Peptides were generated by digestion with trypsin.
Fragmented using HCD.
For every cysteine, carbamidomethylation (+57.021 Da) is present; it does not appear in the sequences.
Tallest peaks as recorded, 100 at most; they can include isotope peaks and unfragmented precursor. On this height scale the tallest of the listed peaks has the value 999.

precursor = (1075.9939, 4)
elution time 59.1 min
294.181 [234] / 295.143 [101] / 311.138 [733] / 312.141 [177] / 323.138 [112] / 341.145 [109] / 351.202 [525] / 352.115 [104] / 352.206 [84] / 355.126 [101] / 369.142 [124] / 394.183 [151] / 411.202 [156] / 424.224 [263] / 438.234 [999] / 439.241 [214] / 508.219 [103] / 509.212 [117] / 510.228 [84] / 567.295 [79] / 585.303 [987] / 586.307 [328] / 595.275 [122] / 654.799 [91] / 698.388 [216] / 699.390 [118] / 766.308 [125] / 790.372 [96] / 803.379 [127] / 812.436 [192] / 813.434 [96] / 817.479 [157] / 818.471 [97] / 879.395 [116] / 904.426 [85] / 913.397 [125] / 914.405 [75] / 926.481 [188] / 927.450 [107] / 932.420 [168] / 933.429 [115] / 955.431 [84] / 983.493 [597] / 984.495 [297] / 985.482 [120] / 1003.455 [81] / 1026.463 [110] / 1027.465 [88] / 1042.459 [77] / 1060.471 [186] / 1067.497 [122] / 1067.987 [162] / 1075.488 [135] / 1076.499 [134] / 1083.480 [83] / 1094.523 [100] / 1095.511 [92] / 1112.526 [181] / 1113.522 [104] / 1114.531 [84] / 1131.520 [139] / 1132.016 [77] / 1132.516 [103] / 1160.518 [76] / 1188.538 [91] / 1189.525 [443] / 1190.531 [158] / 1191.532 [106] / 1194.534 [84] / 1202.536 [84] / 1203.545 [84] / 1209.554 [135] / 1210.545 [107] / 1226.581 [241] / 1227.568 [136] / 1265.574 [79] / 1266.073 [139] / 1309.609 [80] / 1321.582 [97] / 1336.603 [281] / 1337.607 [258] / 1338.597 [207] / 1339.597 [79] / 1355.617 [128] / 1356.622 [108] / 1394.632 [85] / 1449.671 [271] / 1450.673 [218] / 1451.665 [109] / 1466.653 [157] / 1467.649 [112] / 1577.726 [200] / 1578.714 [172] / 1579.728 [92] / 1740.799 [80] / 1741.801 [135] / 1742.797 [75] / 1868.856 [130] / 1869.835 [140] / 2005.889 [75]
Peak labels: none
Potential peptides: unknown